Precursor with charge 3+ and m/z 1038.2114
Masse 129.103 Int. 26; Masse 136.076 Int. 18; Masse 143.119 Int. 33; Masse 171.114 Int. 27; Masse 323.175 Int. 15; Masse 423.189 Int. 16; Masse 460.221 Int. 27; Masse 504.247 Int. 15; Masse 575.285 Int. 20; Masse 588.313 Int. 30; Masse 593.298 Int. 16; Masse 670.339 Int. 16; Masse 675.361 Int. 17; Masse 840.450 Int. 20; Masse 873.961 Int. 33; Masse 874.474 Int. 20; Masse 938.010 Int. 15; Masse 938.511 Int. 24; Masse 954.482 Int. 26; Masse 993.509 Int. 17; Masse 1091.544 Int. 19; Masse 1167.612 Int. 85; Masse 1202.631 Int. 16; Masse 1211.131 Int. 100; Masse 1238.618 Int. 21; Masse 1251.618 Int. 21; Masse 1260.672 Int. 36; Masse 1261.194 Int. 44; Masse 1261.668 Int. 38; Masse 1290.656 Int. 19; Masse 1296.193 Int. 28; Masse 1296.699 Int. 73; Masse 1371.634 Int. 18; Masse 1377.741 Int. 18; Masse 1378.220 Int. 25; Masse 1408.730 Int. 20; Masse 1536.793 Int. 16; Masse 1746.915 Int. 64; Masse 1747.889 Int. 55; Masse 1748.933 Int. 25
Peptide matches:
* GITSYAVSPYAQKPLQGIFHNAVFNSFR (0.99)
Error: +6.2 ppm
Share of listed intensity explained: 70%
Backbone bonds with an ion: 15 of 27
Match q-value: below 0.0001
Source protein: Cytochrome b-c1 complex subunit 8, mitochondrial (QCR8, P08525)
Position in protein: 23-50
Organism: Saccharomyces cerevisiae
Observed mass: 3111.612 Da
Annotated peaks: 670.34 = y5, 840.45 = y7, 954.48 = y8, 1091.54 = y9, 1408.73 = y12, 1536.79 = y13, 1746.92 = y15, 873.96 = y15^2, 1167.61 = y20^2, 1211.13 = y21^2, 1260.67 = y22^2, 1296.19 = y23^2, 1377.74 = y24^2, 171.11 = b2, 593.30 = b6, 1238.62 = b12, 938.01 = b18^2, 993.51 = y17-NH3^2, 1202.63 = y21-NH3^2, 504.25 = b5-H2O, 575.29 = b6-H2O, 143.12 = a2, 423.19 = TSYA internal, 460.22 = PYAQ internal, 136.08 = imm Y, 938.51 = b18^2 iso1, 1296.70 = y23^2 iso1

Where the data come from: Taxonomy: Saccharomyces cerevisiae. Digestion of the proteins employed trypsin. Fragmentation was carried out by HCD.